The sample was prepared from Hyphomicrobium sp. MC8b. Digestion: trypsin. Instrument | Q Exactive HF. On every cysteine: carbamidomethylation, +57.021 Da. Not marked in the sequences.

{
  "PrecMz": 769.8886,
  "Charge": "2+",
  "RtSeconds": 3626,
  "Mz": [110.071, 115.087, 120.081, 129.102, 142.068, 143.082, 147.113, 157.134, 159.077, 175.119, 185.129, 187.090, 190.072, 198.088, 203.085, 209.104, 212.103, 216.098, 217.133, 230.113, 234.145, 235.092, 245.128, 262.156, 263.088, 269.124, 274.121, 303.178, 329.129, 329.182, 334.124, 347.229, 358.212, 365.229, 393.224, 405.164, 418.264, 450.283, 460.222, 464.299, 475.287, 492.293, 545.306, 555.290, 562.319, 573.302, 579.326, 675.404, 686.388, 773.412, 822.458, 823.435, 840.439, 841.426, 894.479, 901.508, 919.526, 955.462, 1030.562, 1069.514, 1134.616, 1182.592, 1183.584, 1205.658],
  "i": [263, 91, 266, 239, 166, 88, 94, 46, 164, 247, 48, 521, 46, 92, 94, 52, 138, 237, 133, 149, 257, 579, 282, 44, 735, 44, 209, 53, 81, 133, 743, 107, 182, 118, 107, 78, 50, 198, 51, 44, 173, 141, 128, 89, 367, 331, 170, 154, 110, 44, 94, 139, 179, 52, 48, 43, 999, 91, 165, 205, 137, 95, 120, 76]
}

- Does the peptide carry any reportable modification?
  None.

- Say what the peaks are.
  {"147.11": "y1", "234.15": "y2", "347.23": "y3", "418.26": "y4", "475.29": "y5", "562.32": "y6", "675.40": "y7", "919.53": "y9", "1134.62": "y11", "1205.66": "y12", "263.09": "b2", "334.12": "b3", "405.16": "b4", "129.10": "y1-18", "901.51": "y9-18", "1030.56": "y10-17", "235.09": "a2", "115.09": "internal-AA-28", "143.08": "internal-AA", "157.13": "internal-AI-28", "159.08": "internal-AS", "185.13": "internal-AI", "198.09": "internal-SQ-18", "203.09": "internal-MA", "212.10": "internal-AAS-18", "216.10": "internal-SQ", "217.13": "internal-PF-28", "230.11": "internal-AAS", "245.13": "internal-PF", "274.12": "internal-MAA", "329.18": "internal-ISGA", "358.21": "internal-PFI", "460.22": "internal-SQPF", "573.30": "internal-PFISGA", "120.08": "imm(F)"}

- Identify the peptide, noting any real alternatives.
  MMAASQPFISGAISK
Certainty: 0.99

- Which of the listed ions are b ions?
  b2, b3 and b4.

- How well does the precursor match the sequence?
  The deviation from the calculated m/z of 769.8889 is -0.4 ppm.

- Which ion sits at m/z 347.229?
  The ion y3 gives the peak at m/z 347.229; it corresponds to the last 3 residues (ISK), charge 1+.

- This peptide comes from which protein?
  Vitamin B12-dependent ribonucleotide reductase (SAMN04488557_1937, A0A1I7NFM8, Hyphomicrobium facile), residues 867 to 881; it is shared, with other genes numbering 1.